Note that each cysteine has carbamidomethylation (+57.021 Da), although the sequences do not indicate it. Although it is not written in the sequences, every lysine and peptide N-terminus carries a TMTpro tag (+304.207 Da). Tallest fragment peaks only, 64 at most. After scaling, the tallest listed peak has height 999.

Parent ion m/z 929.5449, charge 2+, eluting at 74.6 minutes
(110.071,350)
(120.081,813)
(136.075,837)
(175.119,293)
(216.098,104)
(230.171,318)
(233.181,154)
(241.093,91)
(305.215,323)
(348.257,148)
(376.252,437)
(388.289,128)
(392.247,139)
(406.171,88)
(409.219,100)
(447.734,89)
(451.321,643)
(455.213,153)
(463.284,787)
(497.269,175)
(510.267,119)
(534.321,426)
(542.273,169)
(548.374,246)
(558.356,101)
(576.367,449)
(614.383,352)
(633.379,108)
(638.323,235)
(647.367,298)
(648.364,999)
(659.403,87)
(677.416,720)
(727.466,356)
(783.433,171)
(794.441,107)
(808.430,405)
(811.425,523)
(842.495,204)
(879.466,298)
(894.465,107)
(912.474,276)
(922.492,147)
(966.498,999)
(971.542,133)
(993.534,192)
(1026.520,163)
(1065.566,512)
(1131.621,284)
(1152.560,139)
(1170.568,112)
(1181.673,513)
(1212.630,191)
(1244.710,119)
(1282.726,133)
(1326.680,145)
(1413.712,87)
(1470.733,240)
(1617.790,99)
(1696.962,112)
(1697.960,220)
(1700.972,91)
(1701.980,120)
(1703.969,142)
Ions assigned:
y1 451.321
y2 614.383
y3 727.466
y4 842.495
y5 971.542
y7 1181.673
y8 1282.726
b1 376.252
b2 463.284
b3 576.367
b4 677.416
b8 1131.621
b9 1244.710
b3-H2O 558.356
b4-H2O 659.403
a1 348.257
a3 548.374
internal-PLED 455.213
imm. Y 136.075
whole tag 305.215
Best candidate: ASITPLEDLYK 0.99
Molecular formula: C73[13C]14H142N14[15N]4O25; Calculated monoisotopic mass: 1857.0745 Da; Mass error: +0.4 ppm; Protein: Rab GDP dissociation inhibitor beta (GDI2, P50395); Species: Homo sapiens; Precursor neutral mass: 1857.075 Da

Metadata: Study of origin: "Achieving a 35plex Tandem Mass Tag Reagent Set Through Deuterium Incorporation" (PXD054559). Taxon: Homo sapiens. Recorded for this sample: material: cells. Digestion was done with trypsin. The technique used to fragment the peptides was HCD.